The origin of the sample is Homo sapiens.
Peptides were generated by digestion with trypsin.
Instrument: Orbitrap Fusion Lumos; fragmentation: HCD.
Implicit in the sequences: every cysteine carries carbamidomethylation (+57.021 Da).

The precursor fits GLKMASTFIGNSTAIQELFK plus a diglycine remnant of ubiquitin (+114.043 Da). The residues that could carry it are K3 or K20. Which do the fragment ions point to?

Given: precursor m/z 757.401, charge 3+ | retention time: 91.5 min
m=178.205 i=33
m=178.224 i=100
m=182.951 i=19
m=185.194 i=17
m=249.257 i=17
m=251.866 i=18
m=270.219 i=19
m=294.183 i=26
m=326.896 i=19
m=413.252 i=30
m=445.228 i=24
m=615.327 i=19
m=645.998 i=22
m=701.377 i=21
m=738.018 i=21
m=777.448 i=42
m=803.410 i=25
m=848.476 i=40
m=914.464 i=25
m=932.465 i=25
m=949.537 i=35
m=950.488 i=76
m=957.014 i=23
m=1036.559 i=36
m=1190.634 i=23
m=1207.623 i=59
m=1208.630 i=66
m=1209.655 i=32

The ion evidence from y6 at 777.448, y7 at 848.476 and b8 at 950.488 matches a modified K3 and not a modification on K20. The site is K3, and the peptide is written GLK[GG]MASTFIGNSTAIQELFK.

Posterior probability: 0.99
Explained peaks:
294.183  y2 +FK
777.448  y6
848.476  y7 +A
949.537  y8 +T
1036.559  y9 +S
1207.623  y11 +GN
413.252  b3 +GLK[GG]
615.327  b5 +MA
803.410  b7 +ST
950.488  b8 +F
932.465  b17^2
1208.630  y11 M+1